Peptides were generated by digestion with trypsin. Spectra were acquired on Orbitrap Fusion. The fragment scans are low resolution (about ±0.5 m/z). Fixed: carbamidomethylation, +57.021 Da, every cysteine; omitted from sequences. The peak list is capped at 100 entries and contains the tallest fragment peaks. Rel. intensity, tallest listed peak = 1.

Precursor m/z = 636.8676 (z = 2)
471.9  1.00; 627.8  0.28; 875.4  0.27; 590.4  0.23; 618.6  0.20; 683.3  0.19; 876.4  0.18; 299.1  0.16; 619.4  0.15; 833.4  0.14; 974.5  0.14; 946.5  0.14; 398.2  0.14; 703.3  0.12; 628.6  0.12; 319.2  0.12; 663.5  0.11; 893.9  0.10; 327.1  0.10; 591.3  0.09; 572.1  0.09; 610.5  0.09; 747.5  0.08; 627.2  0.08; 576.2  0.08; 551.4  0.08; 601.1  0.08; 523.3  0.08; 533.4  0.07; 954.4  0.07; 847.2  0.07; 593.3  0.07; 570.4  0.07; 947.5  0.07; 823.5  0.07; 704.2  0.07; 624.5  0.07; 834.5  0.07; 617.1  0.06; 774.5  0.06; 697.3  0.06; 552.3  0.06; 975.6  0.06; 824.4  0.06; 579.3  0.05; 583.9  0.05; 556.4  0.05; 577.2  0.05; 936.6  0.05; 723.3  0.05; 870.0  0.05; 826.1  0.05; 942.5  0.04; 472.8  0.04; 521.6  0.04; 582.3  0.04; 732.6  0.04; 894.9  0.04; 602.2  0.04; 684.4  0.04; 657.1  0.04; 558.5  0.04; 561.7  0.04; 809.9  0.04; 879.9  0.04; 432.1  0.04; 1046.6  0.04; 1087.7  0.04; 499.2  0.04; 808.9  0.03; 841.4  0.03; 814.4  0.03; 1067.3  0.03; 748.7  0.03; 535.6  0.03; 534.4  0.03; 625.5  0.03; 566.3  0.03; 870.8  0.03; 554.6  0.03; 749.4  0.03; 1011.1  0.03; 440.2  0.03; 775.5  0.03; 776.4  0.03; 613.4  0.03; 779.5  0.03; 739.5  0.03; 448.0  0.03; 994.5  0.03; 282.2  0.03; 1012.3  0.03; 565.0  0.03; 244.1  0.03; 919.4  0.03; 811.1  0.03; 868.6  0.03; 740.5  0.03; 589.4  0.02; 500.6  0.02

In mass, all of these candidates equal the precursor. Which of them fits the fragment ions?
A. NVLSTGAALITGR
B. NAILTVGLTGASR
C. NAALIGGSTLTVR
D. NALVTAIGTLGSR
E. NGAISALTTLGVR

Best fit: D
Matched b and y fragment ions: 3 for A, 3 for B, 3 for C, 17 for D and 3 for E.

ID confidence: 99%
Fragment ions:
* 244.1 = y2-H2O
* 299.1 = b3
* 319.2 = y3
* 398.2 = b4
* 499.2 = b5
* 570.4 = b6
* 590.4 = y6
* 591.3 = y6 13C
* 627.8 = precursor-H2O^2+
* 683.3 = b7
* 684.4 = b7 13C
* 703.3 = y7
* 704.2 = y7 13C
* 723.3 = b8-NH3
* 823.5 = b9-H2O
* 841.4 = b9
* 875.4 = y9
* 876.4 = y9 13C
* 974.5 = y10
* 975.6 = y10 13C
* 994.5 = b11-NH3
* 1087.7 = y11